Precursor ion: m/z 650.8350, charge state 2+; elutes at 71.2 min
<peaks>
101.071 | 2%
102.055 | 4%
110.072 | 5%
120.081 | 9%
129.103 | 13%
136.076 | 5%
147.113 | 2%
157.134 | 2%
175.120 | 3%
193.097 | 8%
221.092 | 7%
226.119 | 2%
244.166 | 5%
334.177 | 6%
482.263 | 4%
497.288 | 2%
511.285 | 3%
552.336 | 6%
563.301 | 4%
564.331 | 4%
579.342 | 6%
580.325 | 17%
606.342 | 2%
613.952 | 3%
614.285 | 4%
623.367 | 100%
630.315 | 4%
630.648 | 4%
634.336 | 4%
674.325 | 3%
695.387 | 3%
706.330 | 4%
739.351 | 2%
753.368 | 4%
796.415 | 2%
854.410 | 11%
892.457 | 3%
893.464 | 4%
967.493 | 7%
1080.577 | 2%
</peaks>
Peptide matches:
  GYLLTC[+57.0215]VSYPK (99%)
Modifications: carbamidomethylation on C6
Theoretical neutral mass: 1299.6533 Da
Cleavages seen: 6 of 10
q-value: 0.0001
Measured neutral mass: 1299.655 Da
Annotated peaks: 129.103 = y1-H2O, 136.076 = imm Y, 147.113 = y1, 193.097 = a2, 221.092 = b2, 244.166 = y2, 334.177 = b3, 753.368 = y6, 854.410 = y7, 967.493 = y8, 1080.577 = y9

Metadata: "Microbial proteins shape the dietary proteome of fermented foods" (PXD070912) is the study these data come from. Experimental condition: material: tempeh; extract: SDS lysate, S-Trap tryptic peptides. Protease for the digest: trypsin. For these measurements the instrument was Orbitrap Exploris 480 and fragmentation was done by HCD.